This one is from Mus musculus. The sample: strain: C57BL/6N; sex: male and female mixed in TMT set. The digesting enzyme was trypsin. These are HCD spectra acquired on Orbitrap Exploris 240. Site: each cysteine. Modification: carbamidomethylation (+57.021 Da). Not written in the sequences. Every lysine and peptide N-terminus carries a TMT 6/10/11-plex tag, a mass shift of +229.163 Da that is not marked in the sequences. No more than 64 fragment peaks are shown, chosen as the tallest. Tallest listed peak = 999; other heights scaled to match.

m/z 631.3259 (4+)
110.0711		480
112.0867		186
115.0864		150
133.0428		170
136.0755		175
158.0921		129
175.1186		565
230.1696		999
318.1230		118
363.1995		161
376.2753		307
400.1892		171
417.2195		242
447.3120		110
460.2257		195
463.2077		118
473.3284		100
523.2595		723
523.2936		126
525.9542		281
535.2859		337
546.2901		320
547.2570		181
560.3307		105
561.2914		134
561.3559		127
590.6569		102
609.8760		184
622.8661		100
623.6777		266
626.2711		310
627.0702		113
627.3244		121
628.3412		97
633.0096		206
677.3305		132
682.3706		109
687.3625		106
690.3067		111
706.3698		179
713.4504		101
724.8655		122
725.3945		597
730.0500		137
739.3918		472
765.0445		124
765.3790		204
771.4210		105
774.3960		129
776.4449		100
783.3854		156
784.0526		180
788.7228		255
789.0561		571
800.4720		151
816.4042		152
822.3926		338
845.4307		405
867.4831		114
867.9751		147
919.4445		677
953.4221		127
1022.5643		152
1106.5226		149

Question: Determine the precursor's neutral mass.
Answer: Mass (neutral) 2521.274 Da, computed as (m/z − 1.00728) × 4.

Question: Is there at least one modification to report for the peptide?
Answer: No reportable modification.

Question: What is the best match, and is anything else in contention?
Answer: MGQMRPDNSKPPVYGACR (very high)

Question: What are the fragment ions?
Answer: 175.12 y1+ | 463.21 y4+ | 626.27 y5+ | 822.39 y7+ | 919.44 y8+ | 460.23 y8++ | 682.37 y10++ | 739.39 y11++ | 845.43 y13++ | 546.29 b3+ | 677.33 b4+ | 417.22 b5++ | 523.26 b7++ | 535.29 b10+++ | 633.01 b13+++ | 687.36 b14+++ | 706.37 b15+++ | 730.05 b16+++ | 158.09 y1-NH3+ | 318.12 y2-NH3+ | 816.40 b5-NH3+ | 627.07 precursor-NH3++++ | 771.42 int. PDNSK | 112.09 imm(R-NH3) | 133.04 imm(C(cam)) | 136.08 imm(Y) | 230.17 cleaved tag | 627.32 precursor-NH3++++ M+1